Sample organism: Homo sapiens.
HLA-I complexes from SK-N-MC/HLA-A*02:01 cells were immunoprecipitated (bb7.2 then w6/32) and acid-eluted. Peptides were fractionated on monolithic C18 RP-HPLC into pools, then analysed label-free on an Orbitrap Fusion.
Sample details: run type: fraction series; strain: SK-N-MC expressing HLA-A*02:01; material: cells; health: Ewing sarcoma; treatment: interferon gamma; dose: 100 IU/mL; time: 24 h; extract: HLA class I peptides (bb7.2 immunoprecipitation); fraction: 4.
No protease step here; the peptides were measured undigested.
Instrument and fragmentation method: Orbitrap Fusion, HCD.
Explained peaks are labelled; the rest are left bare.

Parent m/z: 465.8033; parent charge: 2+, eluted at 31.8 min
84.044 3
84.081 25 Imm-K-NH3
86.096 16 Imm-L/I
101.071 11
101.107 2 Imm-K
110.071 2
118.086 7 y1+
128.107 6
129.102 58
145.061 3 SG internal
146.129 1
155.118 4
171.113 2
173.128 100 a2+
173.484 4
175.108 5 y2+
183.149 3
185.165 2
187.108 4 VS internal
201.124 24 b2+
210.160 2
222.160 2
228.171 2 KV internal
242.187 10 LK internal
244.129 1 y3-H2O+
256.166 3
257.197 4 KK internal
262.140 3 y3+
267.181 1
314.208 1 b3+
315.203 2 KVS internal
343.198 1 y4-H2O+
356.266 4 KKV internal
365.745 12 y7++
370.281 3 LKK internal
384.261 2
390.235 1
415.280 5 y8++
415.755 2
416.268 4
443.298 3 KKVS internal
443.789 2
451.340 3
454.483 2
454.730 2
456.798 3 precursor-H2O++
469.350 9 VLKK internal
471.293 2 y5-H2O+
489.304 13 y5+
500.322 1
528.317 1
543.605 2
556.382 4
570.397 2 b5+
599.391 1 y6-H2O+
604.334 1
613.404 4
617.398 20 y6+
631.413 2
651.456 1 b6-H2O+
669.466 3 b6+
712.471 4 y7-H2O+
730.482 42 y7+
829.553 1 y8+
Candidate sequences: {"TVLKKVSGV": "99%"}
Modified residues: none | Formula: C42H79N11O12 | Precursor mass error: +1.2 ppm | Protein: tRNA (guanine-N(7)-)-methyltransferase non-catalytic subunit WDR4 (WDR4, P57081) | Organism: Homo sapiens